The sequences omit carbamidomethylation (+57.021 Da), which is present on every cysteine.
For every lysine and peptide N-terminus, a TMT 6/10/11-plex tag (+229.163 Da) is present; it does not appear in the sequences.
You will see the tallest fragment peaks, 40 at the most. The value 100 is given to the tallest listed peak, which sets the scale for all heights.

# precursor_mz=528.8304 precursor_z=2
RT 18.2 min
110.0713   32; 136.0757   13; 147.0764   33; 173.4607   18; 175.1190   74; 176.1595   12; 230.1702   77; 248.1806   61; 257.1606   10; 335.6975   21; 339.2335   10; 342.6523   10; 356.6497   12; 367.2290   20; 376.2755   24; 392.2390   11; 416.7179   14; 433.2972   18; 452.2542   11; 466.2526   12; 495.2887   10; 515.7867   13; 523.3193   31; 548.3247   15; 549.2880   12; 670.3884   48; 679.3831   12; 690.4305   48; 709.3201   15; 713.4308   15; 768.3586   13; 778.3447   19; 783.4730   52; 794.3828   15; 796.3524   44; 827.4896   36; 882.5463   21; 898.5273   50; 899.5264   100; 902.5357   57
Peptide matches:
1. HGVFLVR [95%]
Molecular formula: C47[13C]4H82N13[15N]O10 | Precursor error: +1.9 ppm | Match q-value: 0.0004 | Order not shown by the fragments: G2-V3
Assignments: imm(H) at 110.0713; y1+ at 175.1190; whole tag at 230.1702; y2-NH3+ at 257.1606; b4++ at 335.6975; a1+ at 339.2335; b1+ at 367.2290; b5++ at 392.2390; b3+ at 523.3193; b4+ at 670.3884; y6+ at 690.4305; b5+ at 783.4730; b6+ at 882.5463

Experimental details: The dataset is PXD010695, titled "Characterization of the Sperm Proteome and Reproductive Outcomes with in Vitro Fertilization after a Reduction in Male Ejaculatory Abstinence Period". The sample originates from Homo sapiens. Sperm proteins digested with trypsin; label-free LC-MS/MS proteomics and analysis of lysine modifications (trimethyl, butyryl, propionyl, malonyl). Experimental condition: material: sperm from semen; clinical group: normal. The digestion used trypsin. Which instrument and fragmentation? Orbitrap Fusion and HCD.